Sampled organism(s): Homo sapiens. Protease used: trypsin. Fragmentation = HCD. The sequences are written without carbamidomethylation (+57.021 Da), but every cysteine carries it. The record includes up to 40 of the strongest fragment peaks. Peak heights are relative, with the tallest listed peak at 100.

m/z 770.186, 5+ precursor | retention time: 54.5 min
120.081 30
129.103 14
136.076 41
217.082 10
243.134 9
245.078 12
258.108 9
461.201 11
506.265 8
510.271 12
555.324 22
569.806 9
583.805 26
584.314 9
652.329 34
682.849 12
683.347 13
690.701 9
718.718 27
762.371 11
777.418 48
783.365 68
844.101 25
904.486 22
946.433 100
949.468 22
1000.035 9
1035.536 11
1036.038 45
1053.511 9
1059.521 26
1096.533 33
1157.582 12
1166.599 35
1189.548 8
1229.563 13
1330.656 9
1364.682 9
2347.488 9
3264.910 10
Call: KYLKPSGNMFPTIGDVHLAPFTDEQLYMEQFTK selected as M+1
Match confidence: good
Also possible: nothing close
Modified residues: none; Calculated monoisotopic mass: 3844.8845 Da; Bonds covered: 10 of 32; Order taken from the database: K1-M9, P11-T12, I13-L18, P20-D23, E24-Q25, E29-K33
Peaks accounted for:
120.081: immonium F
129.103: y1-H2O
136.076: immonium Y
217.082: int. TD
245.078: int. DE
258.108: int. EQ
461.201: int. PFTD
506.265: y4-NH3
510.271: b9^2
583.805: b10^2
652.329: y5
682.849: b12^2
683.347: b12^2 13C
690.701: b19^3
783.365: y6
844.101: b23^3
946.433: y7
1000.035: b18^2
1035.536: b19^2
1036.038: b19^2 13C
1059.521: y8
1166.599: b10
1364.682: b12